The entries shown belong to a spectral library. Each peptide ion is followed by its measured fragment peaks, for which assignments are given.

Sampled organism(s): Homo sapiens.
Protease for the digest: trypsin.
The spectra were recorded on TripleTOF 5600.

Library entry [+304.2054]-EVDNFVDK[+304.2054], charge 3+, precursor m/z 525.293
	m/z 103.054, intensità 0.05
	m/z 129.104, intensità 0.04
	m/z 136.082, intensità 0.04
	m/z 139.087, intensità 0.09
	m/z 141.096, intensità 0.09
	m/z 143.105, intensità 0.25
	m/z 145.106, intensità 0.19
	m/z 147.110, intensità 0.12
	m/z 157.100, intensità 0.06
	m/z 158.091, intensità 0.08
	m/z 159.101, intensità 0.06
	m/z 160.090, intensità 0.04
	m/z 161.111, intensità 0.07
	m/z 162.099, intensità 0.03
	m/z 163.105, intensità 0.05
	m/z 175.120, intensità 0.24
	m/z 185.087, intensità 0.04
	m/z 185.127, intensità 0.04
	m/z 201.185, intensità 0.55
	m/z 203.189, intensità 0.12
	m/z 205.195, intensità 0.06
	m/z 215.114, intensità 0.10
	m/z 216.104, intensità 0.07
	m/z 219.196, intensità 0.31
	m/z 221.199, intensità 0.12
	m/z 223.203, intensità 0.07
	m/z 230.083, intensità 0.04
	m/z 269.141, intensità 0.04
	m/z 271.175, intensità 0.07
	m/z 272.175, intensità 0.03
	m/z 281.167, intensità 0.04
	m/z 287.141, intensità 0.05
	m/z 304.219, intensità 0.08
	m/z 305.210, intensità 0.14 [cleaved tag]
	m/z 329.147, intensità 0.07 [int(VDN)]
	m/z 332.132, intensità 0.05
	m/z 335.193, intensità 0.04
	m/z 342.117, intensità 0.04
	m/z 345.226, intensità 0.04
	m/z 348.173, intensità 0.04
	m/z 362.235, intensità 0.05
	m/z 387.195, intensità 0.03
	m/z 388.268, intensità 0.06
	m/z 404.288, intensità 0.12
	m/z 416.258, intensità 0.09
	m/z 418.292, intensità 0.14
	m/z 420.241, intensità 0.06
	m/z 433.267, intensità 0.11
	m/z 434.255, intensità 0.51 [b1+]
	m/z 436.248, intensità 0.04
	m/z 450.317, intensità 0.07
	m/z 451.315, intensità 0.79 [y1+]
	m/z 455.240, intensità 0.07
	m/z 461.293, intensità 0.04
	m/z 474.311, intensità 0.04
	m/z 489.337, intensità 0.06
	m/z 491.281, intensità 0.07
	m/z 504.302, intensità 0.07
	m/z 505.322, intensità 0.07 [a2+]
	m/z 515.318, intensità 0.05 [b2-H2O+]
	m/z 533.324, intensità 0.13 [b2+]
	m/z 544.315, intensità 0.07
	m/z 548.332, intensità 0.04 [y2-H2O+]
	m/z 548.382, intensità 0.04
	m/z 550.355, intensità 0.04
	m/z 552.352, intensità 0.05
	m/z 561.331, intensità 0.12
	m/z 565.338, intensità 0.07
	m/z 566.344, intensità 0.74 [y2+]
	m/z 580.359, intensità 0.05
	m/z 598.385, intensità 0.07
	m/z 624.336, intensità 0.04
	m/z 631.360, intensità 0.20
	m/z 632.371, intensità 0.27
	m/z 633.345, intensità 0.05
	m/z 633.393, intensità 0.05
	m/z 648.353, intensità 0.29 [b3+]
	m/z 665.403, intensità 0.18 [y3+]
	m/z 727.431, intensità 0.04
	m/z 729.433, intensità 0.06
	m/z 734.420, intensità 0.03
	m/z 744.446, intensità 0.09
	m/z 745.457, intensità 0.45
	m/z 749.364, intensità 0.11
	m/z 761.401, intensità 0.22
	m/z 762.397, intensità 0.84 [b4+]
	m/z 815.471, intensità 0.07
	m/z 827.367, intensità 0.04
	m/z 831.456, intensità 0.05
	m/z 832.402, intensità 0.05
	m/z 832.452, intensità 0.09
	m/z 848.447, intensità 0.06
	m/z 881.456, intensità 0.09
	m/z 891.466, intensità 0.05 [b5-H2O+]
	m/z 901.546, intensità 0.05
	m/z 903.524, intensità 0.05
	m/z 905.538, intensità 0.05
	m/z 906.567, intensità 0.05
	m/z 909.464, intensità 0.30 [b5+]
	m/z 1049.667, intensità 1.00
Probability correct: 0.99

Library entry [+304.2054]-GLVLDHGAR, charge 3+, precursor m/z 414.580
	m/z 101.082, intensità 0.05
	m/z 110.073, intensità 0.58 [Imm-H]
	m/z 112.090, intensità 0.06
	m/z 130.098, intensità 0.05
	m/z 136.082, intensità 0.06
	m/z 141.096, intensità 0.08
	m/z 143.106, intensità 0.14
	m/z 145.106, intensità 0.11
	m/z 147.111, intensità 0.08
	m/z 152.608, intensità 0.04
	m/z 153.109, intensità 0.27
	m/z 157.099, intensità 0.06
	m/z 158.091, intensità 0.11 [y1-NH3+]
	m/z 159.106, intensità 0.05
	m/z 160.100, intensità 0.05
	m/z 161.111, intensità 0.06
	m/z 163.111, intensità 0.09
	m/z 165.121, intensità 0.04
	m/z 167.096, intensità 0.04
	m/z 169.124, intensità 0.04
	m/z 175.119, intensità 0.27 [y1+]
	m/z 190.154, intensità 0.04
	m/z 195.086, intensità 0.15 [int(HG)]
	m/z 201.184, intensità 0.28
	m/z 203.183, intensità 0.12
	m/z 205.198, intensità 0.07
	m/z 219.196, intensità 0.07
	m/z 220.623, intensità 0.09 [y4++]
	m/z 221.113, intensità 0.03
	m/z 225.101, intensità 0.03
	m/z 229.133, intensità 0.04 [y2-NH3+]
	m/z 232.145, intensità 0.03
	m/z 235.118, intensità 0.04
	m/z 236.070, intensità 0.05
	m/z 246.155, intensità 0.04 [y2+]
	m/z 253.094, intensità 0.12 [int(DH)]
	m/z 266.132, intensità 0.04
	m/z 268.140, intensità 0.06
	m/z 278.134, intensità 0.05 [y5++]
	m/z 286.151, intensità 0.04 [y3-NH3+]
	m/z 303.179, intensità 0.35 [y3+]
	m/z 304.230, intensità 0.06
	m/z 305.213, intensità 0.14 [cleaved tag]
	m/z 322.237, intensità 0.05
	m/z 361.233, intensità 0.06
	m/z 362.235, intensità 1.00 [b1+]
	m/z 405.196, intensità 0.08
	m/z 406.191, intensità 0.02
	m/z 418.293, intensità 0.03
	m/z 419.254, intensità 0.07
	m/z 420.245, intensità 0.05
	m/z 422.230, intensità 0.03
	m/z 423.203, intensità 0.08 [y4-NH3+]
	m/z 424.219, intensità 0.04
	m/z 440.239, intensità 0.42 [y4+]
	m/z 440.283, intensità 0.20
	m/z 446.317, intensità 0.03
	m/z 447.319, intensità 0.44 [a2+]
	m/z 451.310, intensità 0.05
	m/z 474.319, intensità 0.03
	m/z 475.315, intensità 0.59 [b2+]
	m/z 485.271, intensità 0.03
	m/z 490.317, intensità 0.03
	m/z 491.269, intensità 0.03
	m/z 537.244, intensità 0.03 [y5-H2O+]
	m/z 546.386, intensità 0.07 [a3+]
	m/z 555.265, intensità 0.15 [y5+]
	m/z 556.289, intensità 0.03
	m/z 565.301, intensità 0.04
	m/z 574.385, intensità 0.21 [b3+]
	m/z 650.330, intensità 0.03 [y6-H2O+]
	m/z 651.349, intensità 0.02
	m/z 668.344, intensità 0.11 [y6+]
	m/z 669.339, intensità 0.01
	m/z 669.415, intensità 0.02
	m/z 679.273, intensità 0.02
	m/z 687.459, intensità 0.01 [b4+]
	m/z 695.313, intensità 0.02
	m/z 709.326, intensità 0.02
	m/z 767.425, intensità 0.05 [y7+]
	m/z 789.446, intensità 0.01
	m/z 797.475, intensità 0.01
	m/z 801.441, intensità 0.01
	m/z 802.494, intensità 0.05 [b5+]
	m/z 873.426, intensità 0.01
	m/z 919.500, intensità 0.01
	m/z 938.574, intensità 0.02
	m/z 1015.595, intensità 0.01
	m/z 1241.724, intensità 0.07 [parent+]
Probability correct: 0.99

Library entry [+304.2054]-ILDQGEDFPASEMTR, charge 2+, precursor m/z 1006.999
	m/z 145.103, intensità 0.24
	m/z 146.100, intensità 0.10
	m/z 147.111, intensità 0.14
	m/z 175.133, intensità 0.10
	m/z 201.182, intensità 0.38
	m/z 203.185, intensità 0.14
	m/z 219.187, intensità 0.10
	m/z 305.227, intensità 0.10
	m/z 376.235, intensità 0.10
	m/z 390.280, intensità 0.10
	m/z 391.034, intensità 0.19
	m/z 407.210, intensità 0.19 [y3+]
	m/z 418.288, intensità 1.00
	m/z 425.008, intensità 0.10
	m/z 476.285, intensità 0.10
	m/z 503.396, intensità 0.10 [a2+]
	m/z 531.390, intensità 0.19 [b2+]
	m/z 588.382, intensità 0.10
	m/z 622.377, intensità 0.05
	m/z 622.416, intensità 0.05
	m/z 646.408, intensità 0.43 [b3+]
	m/z 694.342, intensità 0.10
	m/z 705.335, intensità 0.10
	m/z 759.350, intensità 0.05
	m/z 759.393, intensità 0.05
	m/z 791.391, intensità 0.24 [y7+]
	m/z 938.446, intensità 0.54 [y8+]
	m/z 960.540, intensità 0.14 [b6+]
	m/z 964.375, intensità 0.10
	m/z 1076.588, intensità 0.19
	m/z 1222.629, intensità 0.05 [b8+]
	m/z 1222.683, intensità 0.05
	m/z 1239.543, intensità 0.10 [y11+]
	m/z 1352.593, intensità 0.10
	m/z 1367.603, intensità 0.14 [y12+]
	m/z 1367.673, intensità 0.05
	m/z 1368.616, intensità 0.29
	m/z 1595.581, intensità 0.05
	m/z 1595.692, intensità 0.63 [y14+]
Probability correct: 0.99